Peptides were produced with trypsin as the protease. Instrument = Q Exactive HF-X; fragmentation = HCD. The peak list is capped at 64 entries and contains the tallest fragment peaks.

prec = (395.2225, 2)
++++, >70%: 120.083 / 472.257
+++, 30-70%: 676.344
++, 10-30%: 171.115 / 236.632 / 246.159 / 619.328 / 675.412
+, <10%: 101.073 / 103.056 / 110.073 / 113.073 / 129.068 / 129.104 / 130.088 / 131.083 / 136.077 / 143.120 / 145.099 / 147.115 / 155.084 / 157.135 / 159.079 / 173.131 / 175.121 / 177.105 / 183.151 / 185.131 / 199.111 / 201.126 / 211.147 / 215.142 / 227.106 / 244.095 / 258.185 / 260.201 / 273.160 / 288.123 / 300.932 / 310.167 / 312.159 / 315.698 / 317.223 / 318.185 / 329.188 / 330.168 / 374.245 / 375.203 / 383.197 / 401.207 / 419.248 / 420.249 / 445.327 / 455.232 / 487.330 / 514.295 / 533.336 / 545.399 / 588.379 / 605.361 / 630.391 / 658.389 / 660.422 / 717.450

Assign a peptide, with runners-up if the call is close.
LGFPEAR (98%)

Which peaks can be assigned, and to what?
mz,ion
120.083,imm(F)
472.257,y4
676.344,y6
246.159,y2
236.632,y4^2+
171.115,b2
619.328,y5
175.121,y1
310.167,y5^2+
375.203,y3
455.232,y4-NH3
143.120,a2
227.106,internal PE
330.168,y6-NH3^2+
199.111,internal PE-CO
318.185,b3

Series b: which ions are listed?
b2 and b3.